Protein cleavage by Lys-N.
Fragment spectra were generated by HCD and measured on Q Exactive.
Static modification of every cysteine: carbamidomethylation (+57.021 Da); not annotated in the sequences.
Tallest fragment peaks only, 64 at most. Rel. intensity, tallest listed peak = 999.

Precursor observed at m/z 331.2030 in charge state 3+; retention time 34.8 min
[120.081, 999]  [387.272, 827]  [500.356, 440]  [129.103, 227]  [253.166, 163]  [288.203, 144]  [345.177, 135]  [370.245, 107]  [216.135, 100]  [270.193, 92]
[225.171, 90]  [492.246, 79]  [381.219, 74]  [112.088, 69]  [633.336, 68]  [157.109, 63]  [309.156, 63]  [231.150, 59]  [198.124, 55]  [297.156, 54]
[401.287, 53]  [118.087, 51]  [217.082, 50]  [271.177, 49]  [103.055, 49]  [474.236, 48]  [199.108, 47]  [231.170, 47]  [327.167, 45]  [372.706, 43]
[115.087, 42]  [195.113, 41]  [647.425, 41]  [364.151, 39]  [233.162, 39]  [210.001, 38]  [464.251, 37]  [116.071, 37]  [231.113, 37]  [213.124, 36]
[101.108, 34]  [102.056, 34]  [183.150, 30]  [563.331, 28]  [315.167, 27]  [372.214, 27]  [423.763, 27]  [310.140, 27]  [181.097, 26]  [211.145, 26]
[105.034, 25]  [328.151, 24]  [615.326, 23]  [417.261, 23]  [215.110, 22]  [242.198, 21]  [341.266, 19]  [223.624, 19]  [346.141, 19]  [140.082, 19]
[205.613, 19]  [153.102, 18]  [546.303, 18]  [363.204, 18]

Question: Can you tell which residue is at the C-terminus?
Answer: V (valine).

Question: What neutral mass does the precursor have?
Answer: Evaluating 3 × (m/z − 1.00728) gives 990.587 Da.

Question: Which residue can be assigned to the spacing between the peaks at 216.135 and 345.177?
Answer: Subtraction gives 129.042, which matches the residue mass of glutamate (E) (129.043).

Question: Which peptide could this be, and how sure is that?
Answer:
1. KSEFIRLV, very high, 99%

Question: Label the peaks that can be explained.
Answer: 118.087 is y1 +V, 231.170 is y2 +L, 387.272 is y3 +R, 500.356 is y4 +I, 647.425 is y5 +F, 216.135 is b2 +KS, 345.177 is b3 +E, 492.246 is b4 +F, 381.219 is b6++ +IR, 370.245 is y3-NH3, 198.124 is b2-H2O, 199.108 is b2-NH3, 327.167 is b3-H2O, 328.151 is b3-NH3, 474.236 is b4-H2O, 372.214 is b6-H2O++, 372.706 is b6-NH3++, 101.108 is a1, 464.251 is a4, 217.082 is int SE, 242.198 is int IR-CO, 270.193 is int IR, 346.141 is int SEF-H2O, 364.151 is int SEF, 417.261 is int FIR, 546.303 is int EFIR, 102.056 is immonium E, 112.088 is immonium R-NH3, 120.081 is immonium F

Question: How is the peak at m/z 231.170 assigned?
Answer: m/z 231.170 represents y2, namely the last 2 residues (LV), charge 1+.

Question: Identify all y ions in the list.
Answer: y1, y2, y3, y4 and y5.